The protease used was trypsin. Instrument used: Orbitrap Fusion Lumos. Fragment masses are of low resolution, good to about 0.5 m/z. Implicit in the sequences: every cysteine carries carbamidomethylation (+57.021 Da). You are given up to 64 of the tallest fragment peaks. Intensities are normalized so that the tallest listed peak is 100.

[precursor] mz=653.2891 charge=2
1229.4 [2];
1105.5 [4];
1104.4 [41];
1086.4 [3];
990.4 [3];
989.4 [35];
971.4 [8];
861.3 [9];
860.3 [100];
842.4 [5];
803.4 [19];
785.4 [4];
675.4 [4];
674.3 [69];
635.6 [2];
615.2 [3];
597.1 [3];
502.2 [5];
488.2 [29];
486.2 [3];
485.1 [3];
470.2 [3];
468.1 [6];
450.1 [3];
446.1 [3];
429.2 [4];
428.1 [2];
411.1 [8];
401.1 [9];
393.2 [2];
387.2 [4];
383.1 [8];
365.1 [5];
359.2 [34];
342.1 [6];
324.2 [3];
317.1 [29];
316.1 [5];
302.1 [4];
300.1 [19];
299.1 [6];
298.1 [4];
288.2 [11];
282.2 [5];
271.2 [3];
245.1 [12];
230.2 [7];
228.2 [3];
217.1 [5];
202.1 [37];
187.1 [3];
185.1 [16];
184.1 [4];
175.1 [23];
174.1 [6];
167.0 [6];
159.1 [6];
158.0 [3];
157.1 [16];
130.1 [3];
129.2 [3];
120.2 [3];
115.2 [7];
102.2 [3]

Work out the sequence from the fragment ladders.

The precursor sits at m/z 653.2891 with charge 2+, so the neutral mass is 1304.564 Da.

y fragments, read from the C-terminus, starting with one water and one proton (19.018):
y1 175.1: +156.1 = R
y2 288.2: +113.1 = L/I
y3 359.2: +71.0 = A
y4 488.2: +129.0 = E
y5 674.3: +186.1 = W
y6 803.4: +129.1 = E
y7 860.3: +56.9 = G
y8 989.4: +129.1 = E
y9 1104.4: +115.0 = D
Remainder from the last y ion to MH+: 201.2 = a gap that fits N + S (order open)

b series, N-terminal end first, starting from the mass of a proton (1.007):
b2 202.1: +201.1 = a gap that fits N + S (order open)
b3 317.1: +115.0 = D
b4 446.1: +129.0 = E

What the steps support is [gap 201.1]DEGEWEALR; they leave the rest open. L is written for L/I.

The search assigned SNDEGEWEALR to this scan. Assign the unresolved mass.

201.1 Da is SN, whose residues add up to 201.075.
Its calculated mass is 1304.563 Da, and the precursor gives 1304.564.

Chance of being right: 0.99
Identified fragments:
m/z 860.3: y7+
m/z 674.3: y5+
m/z 1104.4: y9+
m/z 202.1: b2+
m/z 989.4: y8+
m/z 359.2: y3+
m/z 317.1: b3+
m/z 488.2: y4+
m/z 175.1: y1+
m/z 300.1: b3-NH3+
m/z 803.4: y6+
m/z 157.1: y1-H2O+
m/z 185.1: b2-NH3+
m/z 288.2: y2+
m/z 861.3: y7+ M+1
m/z 971.4: y8-H2O+
m/z 174.1: a2+
m/z 159.1: imm. W
m/z 299.1: b3-H2O+
m/z 342.1: y3-NH3+
m/z 842.4: y7-H2O+
m/z 429.2: b4-NH3+
m/z 675.4: y5+ M+1
m/z 785.4: y6-H2O+
m/z 184.1: b2-H2O+
m/z 1105.5: y9+ M+1
m/z 271.2: y2-NH3+
m/z 485.1: b5-H2O+
m/z 1086.4: y9-H2O+
m/z 470.2: y4-H2O+
m/z 615.2: b6-NH3+
m/z 446.1: b4+
m/z 428.1: b4-H2O+